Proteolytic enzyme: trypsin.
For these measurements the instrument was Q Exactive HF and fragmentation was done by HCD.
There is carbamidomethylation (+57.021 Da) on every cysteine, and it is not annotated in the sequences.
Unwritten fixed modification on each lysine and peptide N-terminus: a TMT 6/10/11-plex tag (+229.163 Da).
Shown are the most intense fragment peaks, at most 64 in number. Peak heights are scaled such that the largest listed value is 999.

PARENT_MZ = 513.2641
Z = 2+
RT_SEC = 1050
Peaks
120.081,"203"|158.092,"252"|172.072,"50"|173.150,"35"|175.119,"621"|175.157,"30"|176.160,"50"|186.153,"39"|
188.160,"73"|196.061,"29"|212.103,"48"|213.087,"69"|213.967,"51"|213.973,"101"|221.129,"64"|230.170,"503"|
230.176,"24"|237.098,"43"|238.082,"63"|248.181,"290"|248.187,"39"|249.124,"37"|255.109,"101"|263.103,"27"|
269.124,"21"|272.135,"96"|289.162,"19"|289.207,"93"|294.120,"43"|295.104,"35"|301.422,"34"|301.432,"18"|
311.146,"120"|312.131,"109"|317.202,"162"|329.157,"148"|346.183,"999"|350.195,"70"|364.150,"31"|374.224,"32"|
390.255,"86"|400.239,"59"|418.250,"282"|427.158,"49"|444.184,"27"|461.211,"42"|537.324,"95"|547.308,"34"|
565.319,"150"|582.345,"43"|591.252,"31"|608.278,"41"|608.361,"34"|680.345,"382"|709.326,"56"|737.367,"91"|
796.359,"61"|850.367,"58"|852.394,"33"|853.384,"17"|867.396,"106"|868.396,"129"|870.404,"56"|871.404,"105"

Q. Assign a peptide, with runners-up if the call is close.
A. STFN[+0.9840]GNR (confidence 99%)

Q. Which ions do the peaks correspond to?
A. F immonium 120.08, y1-NH3+ 158.09, internal-GN 172.07, y1+ 175.12, internal-TF-CO 221.13, cleaved tag 230.17, internal-TF 249.12, internal-FN[+0.9840] 263.10, y2-NH3+ 272.14, y2+ 289.16, a1+ 289.21, b1+ 317.20, y3-NH3+ 329.16, y3+ 346.18, internal-TFN[+0.9840] 364.15, a2+ 390.26, b2-H2O+ 400.24, b2+ 418.25, y4-NH3+ 444.18, y4+ 461.21, a3+ 537.32, b3-H2O+ 547.31, b3+ 565.32, y5-NH3+ 591.25, y5+ 608.28, b4+ 680.35, y6+ 709.33, b5+ 737.37

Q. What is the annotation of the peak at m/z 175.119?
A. The signal at m/z 175.119 is annotated y1+: the last residue (R), charge 1+.